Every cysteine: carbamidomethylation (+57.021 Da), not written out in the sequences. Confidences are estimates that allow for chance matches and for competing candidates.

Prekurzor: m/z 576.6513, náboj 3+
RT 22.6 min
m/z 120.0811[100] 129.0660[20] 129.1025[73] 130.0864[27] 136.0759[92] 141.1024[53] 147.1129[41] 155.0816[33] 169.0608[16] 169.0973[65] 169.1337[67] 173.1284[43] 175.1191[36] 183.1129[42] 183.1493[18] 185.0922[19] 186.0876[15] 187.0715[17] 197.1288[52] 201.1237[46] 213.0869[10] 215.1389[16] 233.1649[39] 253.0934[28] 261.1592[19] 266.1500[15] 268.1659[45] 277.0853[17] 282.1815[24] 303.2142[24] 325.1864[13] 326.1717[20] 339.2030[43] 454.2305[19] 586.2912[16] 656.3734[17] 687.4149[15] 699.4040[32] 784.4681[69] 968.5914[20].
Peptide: LSSPVEM[Oxidation]IAPGVIDRK
Confidence in the match: strong, 90%
Calculated monoisotopic mass: 1726.9288 Da | Bonds covered: 6 of 15 | Neutral mass: 1726.932 Da
Ions assigned:
y1-H2O	129.1025
y1-NH3	130.0864
y1	147.1129
a2	173.1284
b2-H2O	183.1129
b2	201.1237
internal IAP	282.1815
y2	303.2142
internal APGV	325.1864
internal PVE	326.1717
internal IAPG	339.2030
internal PVEM[Oxidation]I	586.2912
y6	687.4149
y7	784.4681
y9	968.5914

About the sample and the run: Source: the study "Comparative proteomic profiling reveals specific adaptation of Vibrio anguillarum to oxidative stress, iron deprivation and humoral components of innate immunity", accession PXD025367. The biological material was derived from Vibrio anguillarum. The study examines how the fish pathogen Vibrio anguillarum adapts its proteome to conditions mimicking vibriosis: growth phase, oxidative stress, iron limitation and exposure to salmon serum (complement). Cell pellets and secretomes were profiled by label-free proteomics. Proteins were cut into peptides with trypsin. Measured on Q Exactive (HCD).